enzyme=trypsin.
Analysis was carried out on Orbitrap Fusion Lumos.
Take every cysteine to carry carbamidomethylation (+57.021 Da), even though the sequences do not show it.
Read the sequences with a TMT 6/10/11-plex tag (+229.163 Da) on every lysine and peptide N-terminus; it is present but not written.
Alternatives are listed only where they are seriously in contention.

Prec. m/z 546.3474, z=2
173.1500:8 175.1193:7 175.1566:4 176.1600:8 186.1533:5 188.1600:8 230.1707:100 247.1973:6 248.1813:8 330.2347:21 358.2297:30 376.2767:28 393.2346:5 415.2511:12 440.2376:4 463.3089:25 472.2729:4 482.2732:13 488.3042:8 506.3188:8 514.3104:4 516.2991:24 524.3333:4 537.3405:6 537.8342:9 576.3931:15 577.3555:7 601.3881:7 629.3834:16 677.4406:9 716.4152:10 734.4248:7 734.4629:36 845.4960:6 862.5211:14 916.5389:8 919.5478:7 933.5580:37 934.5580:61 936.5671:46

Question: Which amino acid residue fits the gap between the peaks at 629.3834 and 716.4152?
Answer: They sit 87.0318 apart, and that matches serine (S) (residue mass 87.0320).

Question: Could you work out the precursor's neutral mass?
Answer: Result 1090.680 Da; calc: (m/z − 1.00728) × 2.

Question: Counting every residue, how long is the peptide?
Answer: 7 residues long.

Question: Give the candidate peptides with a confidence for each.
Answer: AGSAISK
Chance of being right: 90%

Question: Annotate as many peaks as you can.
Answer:
* 376.2767 = y1
* 463.3089 = y2
* 576.3931 = y3
* 734.4629 = y5
* 358.2297 = b2
* 516.2991 = b4
* 629.3834 = b5
* 716.4152 = b6
* 330.2347 = a2
* 488.3042 = a4
* 601.3881 = a5
* 537.3405 = precursor-H2O 2+
* 537.8342 = precursor-NH3 2+
* 230.1707 = cleaved tag

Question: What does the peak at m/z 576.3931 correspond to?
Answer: m/z 576.3931 = y3; the last 3 residues (ISK), charge 1+.

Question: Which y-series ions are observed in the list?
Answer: y1, y2, y3 and y5.